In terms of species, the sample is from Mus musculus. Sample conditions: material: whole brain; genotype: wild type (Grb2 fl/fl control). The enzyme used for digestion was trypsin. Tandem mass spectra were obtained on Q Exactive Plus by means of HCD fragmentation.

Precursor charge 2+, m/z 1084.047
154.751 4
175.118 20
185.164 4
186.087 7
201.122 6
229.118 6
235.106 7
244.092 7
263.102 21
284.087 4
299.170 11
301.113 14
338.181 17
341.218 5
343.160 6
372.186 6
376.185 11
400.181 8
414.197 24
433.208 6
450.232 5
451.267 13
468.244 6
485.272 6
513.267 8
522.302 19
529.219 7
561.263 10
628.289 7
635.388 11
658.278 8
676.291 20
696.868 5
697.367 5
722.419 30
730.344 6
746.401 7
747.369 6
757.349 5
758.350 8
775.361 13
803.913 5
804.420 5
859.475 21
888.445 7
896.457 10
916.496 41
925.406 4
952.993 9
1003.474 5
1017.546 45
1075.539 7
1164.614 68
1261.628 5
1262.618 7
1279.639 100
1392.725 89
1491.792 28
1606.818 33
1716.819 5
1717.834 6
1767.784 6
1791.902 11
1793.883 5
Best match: FDLGQDVIDFTGHSLALYR (confident)
Modified residues: none; Chemical formula: C99H147N25O30; Intensity explained: 90%; Cleavages seen: 17 of 18; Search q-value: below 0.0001; Protein: Rab GDP dissociation inhibitor beta (Gdi2, Q61598); Location: 175-193; Neutral mass: 2166.079 Da
Marked peaks: 175.118 y1, 186.087 GQ internal, 201.122 SL internal, 229.118 DL internal, 235.106 a2, 244.092 QD internal, 263.102 b2, 299.170 LGQ internal, 301.113 GQD internal, 338.181 y2, 343.160 QDV internal, 376.185 b3, 400.181 GQDV internal, 414.197 DLGQ internal, 433.208 b4, 451.267 y3, 522.302 y4, 561.263 b5, 635.388 y5, 658.278 b6-H2O, 676.291 b6, 696.868 y12++, 697.367 y12++ M+1, 722.419 y6, 746.401 y13++, 747.369 a7, 757.349 b7-H2O, 775.361 b7, 803.913 y14++, 804.420 y14++ M+1, 859.475 y7, 888.445 b8, 896.457 y16++, 916.496 y8, 952.993 y17++, 1003.474 b9, 1017.546 y9, 1075.539 precursor-NH3++, 1164.614 y10, 1261.628 y11-H2O, 1262.618 y11-NH3, 1279.639 y11, 1392.725 y12, 1491.792 y13, 1606.818 y14, 1716.819 b16, 1717.834 b16 M+1, 1791.902 y16